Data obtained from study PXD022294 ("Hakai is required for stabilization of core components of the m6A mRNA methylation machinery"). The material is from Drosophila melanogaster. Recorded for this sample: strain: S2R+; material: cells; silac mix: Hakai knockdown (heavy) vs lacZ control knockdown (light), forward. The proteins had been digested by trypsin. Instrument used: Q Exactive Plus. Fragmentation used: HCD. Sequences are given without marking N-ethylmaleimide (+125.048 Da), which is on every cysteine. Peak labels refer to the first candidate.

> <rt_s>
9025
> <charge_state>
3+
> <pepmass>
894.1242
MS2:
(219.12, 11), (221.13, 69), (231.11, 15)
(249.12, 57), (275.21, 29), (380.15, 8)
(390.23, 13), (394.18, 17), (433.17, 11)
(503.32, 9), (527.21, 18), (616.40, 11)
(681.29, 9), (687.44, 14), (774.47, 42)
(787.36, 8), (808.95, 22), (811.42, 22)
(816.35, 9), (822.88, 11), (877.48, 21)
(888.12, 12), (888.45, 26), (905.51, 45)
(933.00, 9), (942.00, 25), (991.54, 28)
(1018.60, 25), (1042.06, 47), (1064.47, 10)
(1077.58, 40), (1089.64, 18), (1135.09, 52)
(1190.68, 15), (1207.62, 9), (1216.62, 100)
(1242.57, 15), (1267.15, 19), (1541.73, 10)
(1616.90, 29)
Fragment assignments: 221.13: a2 | 231.11: b2-18 | 249.12: b2 | 275.21: y2 | 380.15: TYD internal | 390.23: y3 | 394.18: b3-18 | 503.32: y4 | 527.21: b4 | 616.40: y5 | 681.29: b6-18 | 687.44: y6 | 774.47: y7 | 787.36: b14-18(2+) | 808.95: y15(2+) | 811.42: y22(3+) | 822.88: b15-18(2+) | 877.48: y16(2+) | 888.12: parent-18(3+) | 888.45: parent-17(3+) | 905.51: y8 | 933.00: y17-18(2+) | 942.00: y17(2+) | 991.54: y18(2+) | 1018.60: y9 | 1042.06: y19(2+) | 1064.47: b9 | 1077.58: y20(2+) | 1089.64: y10 | 1135.09: y21(2+) | 1190.68: y11 | 1207.62: y22-18(2+) | 1216.62: y22(2+) | 1267.15: y23(2+) | 1616.90: y15
Interpretation: FTYDATVEHPSELTALMSALIDKK
Match confidence: near certain, 99%
Modifications: none
Precursor error: +1.6 ppm
Matched intensity: 94%
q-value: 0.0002
Observed mass: 2679.351 Da
Order taken from the database: P10-L13